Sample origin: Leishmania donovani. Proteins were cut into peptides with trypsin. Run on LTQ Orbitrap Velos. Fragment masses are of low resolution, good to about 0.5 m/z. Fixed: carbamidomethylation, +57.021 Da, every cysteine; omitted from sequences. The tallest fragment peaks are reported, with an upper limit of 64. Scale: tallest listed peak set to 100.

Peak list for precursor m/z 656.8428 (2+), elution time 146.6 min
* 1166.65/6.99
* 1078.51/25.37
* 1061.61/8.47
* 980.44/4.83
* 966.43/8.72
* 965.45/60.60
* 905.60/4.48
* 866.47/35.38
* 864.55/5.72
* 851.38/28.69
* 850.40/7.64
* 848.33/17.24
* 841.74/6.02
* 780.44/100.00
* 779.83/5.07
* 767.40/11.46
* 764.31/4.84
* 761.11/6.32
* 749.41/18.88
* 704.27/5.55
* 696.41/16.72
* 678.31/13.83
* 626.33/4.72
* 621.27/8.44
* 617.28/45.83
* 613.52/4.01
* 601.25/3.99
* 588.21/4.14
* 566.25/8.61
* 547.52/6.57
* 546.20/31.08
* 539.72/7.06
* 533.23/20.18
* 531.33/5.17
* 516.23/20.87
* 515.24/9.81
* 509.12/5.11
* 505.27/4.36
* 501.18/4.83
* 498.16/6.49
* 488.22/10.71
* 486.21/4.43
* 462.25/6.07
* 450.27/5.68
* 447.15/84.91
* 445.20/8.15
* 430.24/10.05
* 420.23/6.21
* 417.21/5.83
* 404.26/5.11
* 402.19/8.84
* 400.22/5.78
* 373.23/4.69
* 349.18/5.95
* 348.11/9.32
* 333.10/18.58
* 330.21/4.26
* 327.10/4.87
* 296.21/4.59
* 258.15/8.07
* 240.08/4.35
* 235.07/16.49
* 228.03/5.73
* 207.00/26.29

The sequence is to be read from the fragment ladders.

With a charge of 2+, the precursor at m/z 656.8428 amounts to 1311.671 Da as a neutral molecule.

We read the y series from the C-terminus, starting from water plus a proton (19.018):
y2 333.10: +314.08 = a gap that may be K/Q + W (this step gives no order)
y3 447.15: +114.05 = N
y4 546.20: +99.05 = V
y5 617.28: +71.08 = A
y6 780.44: +163.16 = Y
y7 851.38: +70.94 = A
y8 965.45: +114.07 = N
y9 1078.51: +113.06 = L/I
Difference between MH+ and the last y ion: 234.17 = a gap that may be A + Y, or F + S, or H + P, or M(+15.99) + S (this step gives no order)

The b ladder begins at 1.007 (a proton) and is read from the N-terminus:
b2 235.07: +234.06 = a gap that may be A + Y, or F + S, or H + P, or M(+15.99) + S (this step gives no order)
b3 348.11: +113.04 = L/I
b4 462.25: +114.14 = N
b5 533.23: +70.98 = A
b6 696.41: +163.18 = Y
b7 767.40: +70.99 = A
b8 866.47: +99.07 = V
b9 980.44: +113.97 = N
b10 1166.65: +186.21 = W
Delta mass, final b ion to full peptide (MH+ minus water): 128.02 = K/Q

Reading, N- to C-terminus: <234.06>LNAYAVNW(K/Q) (unresolved stretches are given as masses). I and L are not distinguished.

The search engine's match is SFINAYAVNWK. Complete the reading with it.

SF accounts for the 234.06 gap (calc. 234.100).
Total: 1311.661 Da calculated, 1311.671 Da from the precursor.

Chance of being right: 99%
Fragment annotation: [(333.10, "y2"), (447.15, "y3"), (546.20, "y4"), (617.28, "y5"), (780.44, "y6"), (851.38, "y7"), (965.45, "y8"), (1078.51, "y9"), (539.72, "y9²⁺"), (235.07, "b2"), (348.11, "b3"), (462.25, "b4"), (533.23, "b5"), (696.41, "b6"), (767.40, "b7"), (866.47, "b8"), (980.44, "b9"), (1166.65, "b10"), (430.24, "y3-NH3"), (330.21, "b3-H2O"), (445.20, "b4-NH3"), (515.24, "b5-H2O"), (516.23, "b5-NH3"), (678.31, "b6-H2O"), (749.41, "b7-H2O"), (848.33, "b8-H2O"), (207.00, "a2"), (505.27, "a5"), (966.43, "y8 iso1")]